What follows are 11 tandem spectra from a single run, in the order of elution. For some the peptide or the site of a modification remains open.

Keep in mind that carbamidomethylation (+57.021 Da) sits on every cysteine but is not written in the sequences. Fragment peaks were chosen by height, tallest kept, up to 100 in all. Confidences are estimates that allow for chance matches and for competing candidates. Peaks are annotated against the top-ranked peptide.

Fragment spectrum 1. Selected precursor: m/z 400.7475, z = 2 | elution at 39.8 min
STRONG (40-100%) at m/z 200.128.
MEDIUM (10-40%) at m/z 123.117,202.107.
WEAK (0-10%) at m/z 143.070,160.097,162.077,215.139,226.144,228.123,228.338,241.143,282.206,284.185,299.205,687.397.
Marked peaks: y6 (687.397), a2 (215.139)
Possible peptides:
- IEQIIGK [0.60]

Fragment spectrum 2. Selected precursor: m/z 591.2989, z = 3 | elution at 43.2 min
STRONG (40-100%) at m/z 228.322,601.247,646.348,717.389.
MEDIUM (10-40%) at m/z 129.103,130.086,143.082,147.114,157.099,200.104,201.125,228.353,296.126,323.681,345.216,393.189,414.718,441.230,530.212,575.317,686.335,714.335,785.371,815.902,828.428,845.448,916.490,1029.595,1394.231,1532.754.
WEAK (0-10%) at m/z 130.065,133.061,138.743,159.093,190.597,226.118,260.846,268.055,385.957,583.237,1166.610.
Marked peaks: y1 (147.114), y5 (575.317), y6 (646.348), y6++ (323.681), y7 (717.389), y8 (845.448), y9 (916.490), y15 (1532.754), b2 (143.082), y1-H2O (129.103), y1-NH3 (130.086), y8-NH3 (828.428), y8-NH3++ (414.718), internal AQ (200.104), internal PSESE (530.212), internal PSESEA (601.247)
Possible peptides:
- AAPSESEALAQAAADNKK [0.90]

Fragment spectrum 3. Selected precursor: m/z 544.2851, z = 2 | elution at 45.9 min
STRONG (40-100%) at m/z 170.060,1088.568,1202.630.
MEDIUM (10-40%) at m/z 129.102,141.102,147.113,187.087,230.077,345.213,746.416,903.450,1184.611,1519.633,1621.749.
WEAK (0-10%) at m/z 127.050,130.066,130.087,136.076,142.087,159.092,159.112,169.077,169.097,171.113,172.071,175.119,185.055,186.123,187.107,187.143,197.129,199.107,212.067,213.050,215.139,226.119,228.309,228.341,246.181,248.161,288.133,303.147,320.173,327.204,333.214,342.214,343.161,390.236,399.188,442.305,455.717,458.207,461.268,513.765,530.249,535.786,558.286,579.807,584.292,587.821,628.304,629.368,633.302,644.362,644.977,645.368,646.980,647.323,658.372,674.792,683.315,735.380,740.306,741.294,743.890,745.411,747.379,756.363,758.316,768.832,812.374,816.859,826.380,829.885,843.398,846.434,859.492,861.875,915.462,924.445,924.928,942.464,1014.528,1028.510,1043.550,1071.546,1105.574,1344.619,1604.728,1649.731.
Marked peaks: y1 (147.113), y2 (246.181), y4 (442.305), y6 (644.362), y7 (745.411), b2 (230.077), b3 (343.161), y1-H2O (129.102), y1-NH3 (130.087), b2-H2O (212.067), b2-NH3 (213.050)
Possible peptides:
- DNITSDPVVK [0.90]

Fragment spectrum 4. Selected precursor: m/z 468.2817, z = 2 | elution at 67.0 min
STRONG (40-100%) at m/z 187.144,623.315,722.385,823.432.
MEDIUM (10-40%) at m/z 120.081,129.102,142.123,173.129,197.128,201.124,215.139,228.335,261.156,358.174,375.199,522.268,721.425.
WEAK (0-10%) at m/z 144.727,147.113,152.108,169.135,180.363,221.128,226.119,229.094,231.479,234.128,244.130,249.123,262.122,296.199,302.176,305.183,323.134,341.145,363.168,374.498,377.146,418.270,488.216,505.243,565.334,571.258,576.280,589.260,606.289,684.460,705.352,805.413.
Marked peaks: y1 (147.113), y3 (305.183), y4 (418.270), y5 (565.334), y7 (721.425), b2 (215.139), y1-H2O (129.102), y4-NH3++ (201.124), b2-H2O (197.128), a2 (187.144), immonium F (120.081)
Possible peptides:
- TIGVFIGTK [0.99]
Apparently also in the isolation window: ITVTFNNK/2 at m/z 468.76, with y2 (261.156), y3 (375.199), y4 (522.268), y5 (623.315), y6 (722.385), y7 (823.432)

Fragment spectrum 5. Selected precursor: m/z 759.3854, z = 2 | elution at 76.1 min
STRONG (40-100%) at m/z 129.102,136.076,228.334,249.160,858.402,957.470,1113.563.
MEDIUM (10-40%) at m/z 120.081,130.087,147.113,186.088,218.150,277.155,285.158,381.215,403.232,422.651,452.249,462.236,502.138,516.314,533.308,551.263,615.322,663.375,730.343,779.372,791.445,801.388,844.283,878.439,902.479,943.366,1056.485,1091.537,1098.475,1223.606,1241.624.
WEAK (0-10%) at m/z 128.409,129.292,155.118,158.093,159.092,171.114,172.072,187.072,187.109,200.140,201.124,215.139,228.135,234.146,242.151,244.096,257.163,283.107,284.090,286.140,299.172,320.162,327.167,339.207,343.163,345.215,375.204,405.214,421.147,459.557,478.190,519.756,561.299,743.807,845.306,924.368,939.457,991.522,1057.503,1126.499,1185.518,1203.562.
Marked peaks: y1 (147.113), y2 (234.146), y3 (381.215), y4 (452.249), y5 (615.322), y6 (730.343), y7 (801.388), y8 (858.402), y9 (957.470), y11 (1113.563), y12 (1241.624), b2 (277.155), b3 (405.214), b4 (462.236), b5 (561.299), y1-H2O (129.102), y1-NH3 (130.087), y9-H2O (939.457), y12-H2O (1223.606), a2 (249.160), a5 (533.308), internal QG-CO (158.093), internal QG (186.088), internal AD (187.072), internal VGA (228.135), internal LQ (242.151), internal GAD (244.096), internal QGV (285.158), internal LQG (299.172), internal VGAD (343.163), immonium F (120.081), immonium Y (136.076)
Possible peptides:
- YLQGVVGADYAFSK [0.99]

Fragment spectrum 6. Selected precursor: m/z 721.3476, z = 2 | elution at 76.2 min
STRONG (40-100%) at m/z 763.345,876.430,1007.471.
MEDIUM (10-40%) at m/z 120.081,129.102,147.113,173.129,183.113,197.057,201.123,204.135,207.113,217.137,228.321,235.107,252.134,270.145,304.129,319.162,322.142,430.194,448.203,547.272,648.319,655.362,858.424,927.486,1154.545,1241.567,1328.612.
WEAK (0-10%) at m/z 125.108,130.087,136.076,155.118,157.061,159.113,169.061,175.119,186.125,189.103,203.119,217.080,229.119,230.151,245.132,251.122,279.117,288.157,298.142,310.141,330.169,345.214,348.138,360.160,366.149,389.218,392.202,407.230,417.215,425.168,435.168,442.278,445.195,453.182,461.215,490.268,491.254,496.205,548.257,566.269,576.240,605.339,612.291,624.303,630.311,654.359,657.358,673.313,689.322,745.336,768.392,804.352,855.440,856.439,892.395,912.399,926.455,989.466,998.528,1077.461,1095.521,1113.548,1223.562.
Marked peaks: y1 (147.113), y2 (204.135), y3 (319.162), y4 (448.203), y5 (547.272), y6 (648.319), y7 (763.345), y8 (876.430), y9 (1007.471), y10 (1154.545), y11 (1241.567), y12 (1328.612), b2 (201.123), b3 (288.157), b5 (566.269), y1-H2O (129.102), y1-NH3 (130.087), y2-H2O (186.125), y4-H2O (430.194), y6-H2O (630.311), y7-H2O (745.336), y8-H2O (858.424), y9-H2O (989.466), y11-H2O (1223.562), y11-H2O++ (612.291), b2-H2O (183.113), b3-H2O (270.145), b4-H2O (417.215), b5-H2O (548.257), a2 (173.129), internal SF-CO (207.113), internal DT (217.080), internal MI-CO (217.137), internal ID (229.119), internal SF (235.107), internal MI (245.132), internal FM-CO (251.122), internal FM (279.117), internal SSF-H2O (304.129), internal SSF (322.142), internal SFM-H2O (348.138), internal MID (360.160), internal SFM (366.149), internal FMI (392.202), internal DTVE (445.195), internal SSFM (453.182), immonium F (120.081)
Possible peptides:
- LSSFMIDTVEDGK [0.99]

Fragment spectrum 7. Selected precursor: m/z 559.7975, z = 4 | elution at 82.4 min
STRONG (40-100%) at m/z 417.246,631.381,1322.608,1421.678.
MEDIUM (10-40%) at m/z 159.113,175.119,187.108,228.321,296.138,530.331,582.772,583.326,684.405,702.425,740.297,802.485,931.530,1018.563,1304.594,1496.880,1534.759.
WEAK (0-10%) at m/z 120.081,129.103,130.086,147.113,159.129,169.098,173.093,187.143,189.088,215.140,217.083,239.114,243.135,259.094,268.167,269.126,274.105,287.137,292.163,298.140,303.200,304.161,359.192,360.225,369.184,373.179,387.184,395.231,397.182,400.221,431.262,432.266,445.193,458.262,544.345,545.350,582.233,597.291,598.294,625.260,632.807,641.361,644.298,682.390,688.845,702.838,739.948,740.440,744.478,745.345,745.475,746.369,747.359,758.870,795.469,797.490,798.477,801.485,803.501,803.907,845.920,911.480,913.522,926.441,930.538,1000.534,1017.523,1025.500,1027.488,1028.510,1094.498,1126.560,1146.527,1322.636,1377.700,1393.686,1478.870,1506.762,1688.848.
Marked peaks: y1 (175.119), y2 (304.161), y3 (417.246), y4 (530.331), y5 (631.381), y13 (1496.880), b3 (296.138), b4 (397.182), b7 (740.297), b10 (1094.498), b12 (1322.608), b13 (1421.678), b14 (1534.759), y2-NH3 (287.137), y3-NH3 (400.221), y6-H2O (684.405), y7-H2O (797.490), y7-NH3 (798.477), y13-H2O (1478.870), b12-H2O (1304.594), b16-H2O (1688.848), a13 (1393.686), a14 (1506.762), internal AT (173.093), internal TL-CO (187.143), internal TL (215.140), internal HT (239.114), internal LE (243.135), internal PTRLDV (682.390)
Possible peptides:
- TGHTNNDPTRLDVLATLLER [0.99]
Apparently also in the isolation window: VSEGLSLAGGVK/2 at m/z 558.82, with y1 (147.113), b2 (187.108), y4 (360.225), y5 (431.262), y6 (544.345), y9 (801.485)

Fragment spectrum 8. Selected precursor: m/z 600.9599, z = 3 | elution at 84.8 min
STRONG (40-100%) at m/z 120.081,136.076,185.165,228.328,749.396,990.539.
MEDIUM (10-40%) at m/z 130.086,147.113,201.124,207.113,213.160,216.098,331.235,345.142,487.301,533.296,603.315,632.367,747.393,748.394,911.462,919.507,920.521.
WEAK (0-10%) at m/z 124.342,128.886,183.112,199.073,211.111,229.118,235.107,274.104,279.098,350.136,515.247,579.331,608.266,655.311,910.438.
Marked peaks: y1 (147.113), y3 (331.235), y5 (533.296), y6 (632.367), y7 (747.393), b2 (216.098), b3 (345.142), b5 (515.247), y1-NH3 (130.086), b2-NH3 (199.073), b7-H2O (655.311), internal EV-CO (201.124), internal SF-CO (207.113), internal EV (229.118), internal SF (235.107), internal SDA (274.104), internal YD (279.098), internal AYD (350.136), immonium F (120.081), immonium Y (136.076)
Possible peptides:
- SQEVAASFAYDVSDALK [0.99]
Apparently also in the isolation window: VLAGLFDIAQR/2 at m/z 601.85, with b2 (213.160), y4 (487.301), y6 (749.396), y8 (919.507), y9 (990.539)

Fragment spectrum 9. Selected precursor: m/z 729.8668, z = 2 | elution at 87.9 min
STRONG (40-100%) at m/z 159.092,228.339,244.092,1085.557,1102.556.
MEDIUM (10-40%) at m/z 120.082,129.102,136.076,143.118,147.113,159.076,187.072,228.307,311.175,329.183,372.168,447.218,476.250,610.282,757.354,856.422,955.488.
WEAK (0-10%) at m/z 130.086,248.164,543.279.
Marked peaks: y1 (147.113), y4 (447.218), y5 (610.282), y6 (757.354), y7 (856.422), y8 (955.488), y9 (1102.556), b2 (187.072), b3 (244.092), y1-H2O (129.102), y1-NH3 (130.086), a2 (159.076), immonium F (120.082), immonium Y (136.076)
Possible peptides:
- GEGIFVVFYANDK [0.99]

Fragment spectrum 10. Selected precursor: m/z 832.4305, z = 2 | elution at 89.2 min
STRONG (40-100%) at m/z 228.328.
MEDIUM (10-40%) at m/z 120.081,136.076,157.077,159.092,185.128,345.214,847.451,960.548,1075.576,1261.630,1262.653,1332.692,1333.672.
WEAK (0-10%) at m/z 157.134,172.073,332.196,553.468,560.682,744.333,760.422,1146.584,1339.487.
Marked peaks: y6 (760.422), y7 (847.451), y8 (960.548), y9 (1075.576), y11 (1261.630), b2 (185.128), b3 (332.196), b11 (1146.584), a2 (157.134), immonium F (120.081)
Possible peptides:
- LAFADADLSELTIER [0.99]

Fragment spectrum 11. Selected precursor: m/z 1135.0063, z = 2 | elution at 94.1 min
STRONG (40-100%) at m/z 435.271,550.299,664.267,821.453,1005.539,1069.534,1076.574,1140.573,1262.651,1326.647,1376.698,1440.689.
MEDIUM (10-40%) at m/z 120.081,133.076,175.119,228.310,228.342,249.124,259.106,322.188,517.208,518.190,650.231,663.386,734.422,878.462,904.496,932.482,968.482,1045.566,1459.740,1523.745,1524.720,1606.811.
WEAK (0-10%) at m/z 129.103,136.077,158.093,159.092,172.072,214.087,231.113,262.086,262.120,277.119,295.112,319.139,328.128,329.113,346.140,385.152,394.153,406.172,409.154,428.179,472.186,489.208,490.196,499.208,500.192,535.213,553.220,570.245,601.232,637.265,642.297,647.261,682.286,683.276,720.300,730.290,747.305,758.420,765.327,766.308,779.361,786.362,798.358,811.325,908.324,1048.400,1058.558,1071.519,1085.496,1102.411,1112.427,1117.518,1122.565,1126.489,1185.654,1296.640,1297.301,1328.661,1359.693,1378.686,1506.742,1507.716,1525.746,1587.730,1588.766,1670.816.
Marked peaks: y1 (175.119), y2 (322.188), y3 (435.271), y4 (550.299), y5 (663.386), y6 (734.422), y7 (821.453), y8 (968.482), y9 (1069.534), y10 (1140.573), y11 (1326.647), y12 (1440.689), y13 (1587.730), b2 (277.119), b5 (535.213), b6 (682.286), y1-NH3 (158.093), y9-CH4SO (1005.539), y10-CH4SO (1076.574), y10-H2O (1122.565), y11-CH4SO (1262.651), y12-CH4SO (1376.698), b2-H2O (259.106), b3-H2O (346.140), b5-H2O (517.208), b5-NH3 (518.190), b6-H2O (664.267), b9-NH3 (1112.427), a2 (249.124), parent-NH3++ (1126.489), internal GN (172.072), internal M(+15.99)N (262.086), internal NF (262.120), internal FM(+15.99) (295.112), internal GNF (319.139), internal FSGN (406.172), internal NFM(+15.99) (409.154), immonium F (120.081), immonium W (159.092)
Possible peptides:
- EFSGNFM(+15.99)NWATM(+15.99)SAIDIFR [0.99]

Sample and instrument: Taxon: Kingella kingae PYKK081. Pili sheared from plate-grown bacteria, ultracentrifuged and ammonium sulfate precipitated; PreOmics iST in-solution LysC/trypsin digestion; nano UPLC on Orbitrap Exploris 480, data-dependent acquisition; MaxQuant search. Sample details: strain: KK03; genotype: wild type; material: purified type IV pili; medium: chocolate agar. Protease: trypsin. The experiment used Orbitrap Exploris 480 as its mass spectrometer.